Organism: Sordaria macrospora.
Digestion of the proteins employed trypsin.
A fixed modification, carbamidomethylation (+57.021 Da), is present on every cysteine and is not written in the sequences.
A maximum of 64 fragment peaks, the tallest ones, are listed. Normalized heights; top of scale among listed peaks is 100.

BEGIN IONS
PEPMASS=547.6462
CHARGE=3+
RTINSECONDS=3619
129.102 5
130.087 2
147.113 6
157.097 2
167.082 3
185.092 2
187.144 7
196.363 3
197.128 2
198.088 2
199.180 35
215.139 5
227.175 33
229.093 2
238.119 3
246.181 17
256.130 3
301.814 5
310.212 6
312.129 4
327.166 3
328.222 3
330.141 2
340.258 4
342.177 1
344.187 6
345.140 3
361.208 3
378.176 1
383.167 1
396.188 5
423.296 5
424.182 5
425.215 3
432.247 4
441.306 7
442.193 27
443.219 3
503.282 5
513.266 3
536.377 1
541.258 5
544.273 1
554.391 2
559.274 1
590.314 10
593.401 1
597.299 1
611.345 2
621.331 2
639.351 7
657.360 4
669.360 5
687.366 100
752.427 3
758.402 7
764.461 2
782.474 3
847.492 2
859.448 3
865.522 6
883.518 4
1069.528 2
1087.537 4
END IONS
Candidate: LLLTLGGNTAPSAADVK
Reliability: firm, 99%
Molecular formula: C72H125N19O24 | Precursor error: +1.4 ppm | Intensity explained: 86% | Bond coverage: 13 of 16 | Protein match: 60S acidic ribosomal protein P2 (SMACR_00256, A0A8S9A4E6) | Organism: Sordaria macrospora | Neutral mass: 1639.917 Da | Stretches of unproven order: G6-N8
Peak assignments:
y7	687.366
a2	199.180
b2	227.175
PSAAD internal	442.193
y2	246.181
y6	590.314
LT-CO internal	187.144
b4	441.306
y8	758.402
b9-H2O	865.522
LLT-H2O internal	310.212
y7^2+	344.187
y1	147.113
b4-H2O	423.296
y5	503.282
PSAADV internal	541.258
LT internal	215.139
y1-H2O	129.102
y7-H2O	669.360
b9	883.518
b3	340.258
y12	1087.537
y4	432.247
y3	361.208
APSA internal	327.166
y9	859.448
SAAD internal	345.140
APS internal	256.130
APS-H2O internal	238.119
b8	782.474
PS-H2O internal	167.082
LLT internal	328.222
PS internal	185.092
b8-H2O	764.461
GGNT internal	330.141
PS-CO internal	157.097
y1-NH3	130.087
b5	554.391
y12-H2O	1069.528
GGN internal	229.093
LT-H2O internal	197.128
b5-H2O	536.377
y12^2+	544.273
LGGN internal	342.177
b6-H2O	593.401